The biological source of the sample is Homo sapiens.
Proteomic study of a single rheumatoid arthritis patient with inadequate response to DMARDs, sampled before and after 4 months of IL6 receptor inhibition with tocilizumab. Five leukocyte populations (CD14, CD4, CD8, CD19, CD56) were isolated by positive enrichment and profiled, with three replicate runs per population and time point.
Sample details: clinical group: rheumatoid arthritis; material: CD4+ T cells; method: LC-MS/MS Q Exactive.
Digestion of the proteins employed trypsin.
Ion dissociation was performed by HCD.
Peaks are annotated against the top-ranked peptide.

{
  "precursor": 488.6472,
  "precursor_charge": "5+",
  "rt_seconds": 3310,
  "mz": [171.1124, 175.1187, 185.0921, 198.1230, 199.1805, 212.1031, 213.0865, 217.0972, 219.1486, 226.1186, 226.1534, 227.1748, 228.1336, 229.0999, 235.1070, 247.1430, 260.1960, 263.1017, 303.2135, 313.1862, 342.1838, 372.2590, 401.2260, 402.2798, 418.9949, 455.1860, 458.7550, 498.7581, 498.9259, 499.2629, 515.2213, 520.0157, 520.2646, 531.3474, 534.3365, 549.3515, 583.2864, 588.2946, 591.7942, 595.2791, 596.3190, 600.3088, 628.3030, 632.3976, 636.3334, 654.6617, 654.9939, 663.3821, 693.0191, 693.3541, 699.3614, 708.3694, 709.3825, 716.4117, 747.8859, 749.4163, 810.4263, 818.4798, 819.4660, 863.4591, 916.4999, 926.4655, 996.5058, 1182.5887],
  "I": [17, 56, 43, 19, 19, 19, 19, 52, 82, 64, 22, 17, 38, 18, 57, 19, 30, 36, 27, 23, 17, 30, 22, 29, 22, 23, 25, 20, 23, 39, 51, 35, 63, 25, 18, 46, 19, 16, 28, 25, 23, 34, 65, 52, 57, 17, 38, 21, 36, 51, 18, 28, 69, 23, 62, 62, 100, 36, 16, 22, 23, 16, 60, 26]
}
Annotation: 810.4263 = y6; 219.1486 = a2; 709.3825 = y5; 747.8859 = y11++; 996.5058 = y7; 175.1187 = y1; 693.3541 = y16+++ isotope; 549.3515 = y4; 499.2629 = int PSKW; 693.0191 = y16+++; 402.2798 = y3; 591.7942 = y8++; 303.2135 = y2; 1182.5887 = y8; 313.1862 = int KPS; 455.1860 = int DPQN; 498.9259 = y11+++; 498.7581 = y7++; 247.1430 = b2; 583.2864 = y8-NH3++; 699.3614 = y10++; 926.4655 = y14++; 588.2946 = int SKWW
Matches: {"VFDPQNDKPSKWWTC(+57.02)FVKR at M+1": "90%"}
Explained intensity: 40%
Taxon: Homo sapiens
Measured neutral mass: 2438.200 Da (M+1 peak)
Stretches of unproven order: V1-F2, P4-Q5, N6-K8, S10-K11